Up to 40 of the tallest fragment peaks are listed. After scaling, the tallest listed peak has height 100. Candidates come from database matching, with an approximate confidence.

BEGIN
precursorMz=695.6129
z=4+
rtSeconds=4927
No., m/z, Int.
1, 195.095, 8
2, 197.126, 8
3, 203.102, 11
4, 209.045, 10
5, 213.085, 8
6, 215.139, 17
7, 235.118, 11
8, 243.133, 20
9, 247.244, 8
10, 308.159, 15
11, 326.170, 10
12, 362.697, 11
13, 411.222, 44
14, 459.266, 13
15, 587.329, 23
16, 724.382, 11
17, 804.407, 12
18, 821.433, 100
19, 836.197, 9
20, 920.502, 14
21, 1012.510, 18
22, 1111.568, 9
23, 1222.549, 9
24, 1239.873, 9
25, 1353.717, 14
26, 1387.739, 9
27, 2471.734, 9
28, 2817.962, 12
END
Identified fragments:
mz,ion
459.266,y4
587.329,y5 +Q
724.382,y6 +H
362.697,y6^2
821.433,y7 +P
411.222,y7^2
920.502,y8 +V
804.407,y7-NH3
213.085,b2-H2O
326.170,b3-H2O
203.102,a2
197.126,internal-VP
215.139,internal-TL
235.118,internal-PH
243.133,internal-LE
Top candidate: ETLEVNGLRVEDLDLYVPHQANVR (confidence 60%)

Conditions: Species of origin: Nitrospira moscoviensis. Soluble proteins: bead/sonication lysis, TCA precipitation, urea, DTT/IAM, trypsin, high pH RP fractionation (8 fractions). Membranes: French press, ultracentrifugation, DDM solubilisation, LysC/trypsin/chymotrypsin digests, Oasis HLB. Nano-LC DDA on Q Exactive Plus, duplicate injections. Experimental condition: run type: fraction series; strain: M-1; genome: NZ_CP011801.1; material: cells; medium: NOB mineral salts medium with nitrite; setting: membrane bioreactor, steady state; extract: soluble protein fraction, high pH reversed-phase fractionated; fraction: high pH fraction 8. The protease used was trypsin.